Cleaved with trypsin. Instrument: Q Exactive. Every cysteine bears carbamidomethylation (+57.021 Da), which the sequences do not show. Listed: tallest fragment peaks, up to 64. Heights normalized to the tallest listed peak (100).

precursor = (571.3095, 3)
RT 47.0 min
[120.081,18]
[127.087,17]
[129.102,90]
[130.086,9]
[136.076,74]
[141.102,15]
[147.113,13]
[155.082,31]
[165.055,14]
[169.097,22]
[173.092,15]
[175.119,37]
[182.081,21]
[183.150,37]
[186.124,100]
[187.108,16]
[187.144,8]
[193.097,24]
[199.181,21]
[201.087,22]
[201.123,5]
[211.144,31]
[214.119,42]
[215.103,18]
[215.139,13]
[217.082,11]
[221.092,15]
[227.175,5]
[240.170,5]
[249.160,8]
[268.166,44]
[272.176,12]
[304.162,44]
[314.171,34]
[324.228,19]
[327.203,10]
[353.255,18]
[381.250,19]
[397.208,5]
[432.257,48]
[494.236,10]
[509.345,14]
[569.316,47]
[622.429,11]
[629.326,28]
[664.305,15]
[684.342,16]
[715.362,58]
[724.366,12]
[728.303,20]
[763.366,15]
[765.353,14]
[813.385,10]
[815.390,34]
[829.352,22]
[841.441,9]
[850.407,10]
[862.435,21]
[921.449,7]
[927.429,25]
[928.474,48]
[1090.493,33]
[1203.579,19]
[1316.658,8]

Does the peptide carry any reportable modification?
Modifications to report: none.

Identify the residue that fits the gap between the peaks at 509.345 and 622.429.
Subtraction gives 113.084, which matches the residue mass of leucine or isoleucine (L/I) (113.084).

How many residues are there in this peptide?
Its length is 15 residues.

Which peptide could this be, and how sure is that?
1. KGPLIIYNEDHGVTR - very high, 99%

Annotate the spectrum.
175.119 y_1+, 432.257 y_4+, 569.316 y_5+, 684.342 y_6+, 813.385 y_7+, 927.429 y_8+, 1090.493 y_9+, 1203.579 y_10+, 1316.658 y_11+, 186.124 b_2+, 509.345 b_5+, 622.429 b_6+, 169.097 b_2-NH3+, 268.166 internal-GPL, 324.228 internal-PLI, 381.250 internal-GPLI, 136.076 immonium Y

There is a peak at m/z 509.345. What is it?
The peak at m/z 509.345 comes from b_5+, that is, the first 5 residues (KGPLI), charge 1+.

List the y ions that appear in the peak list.
y1, y4, y5, y6, y7, y8, y9, y10 and y11.

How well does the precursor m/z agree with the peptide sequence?
Against the calculated m/z of 571.3090, the error is +0.8 ppm.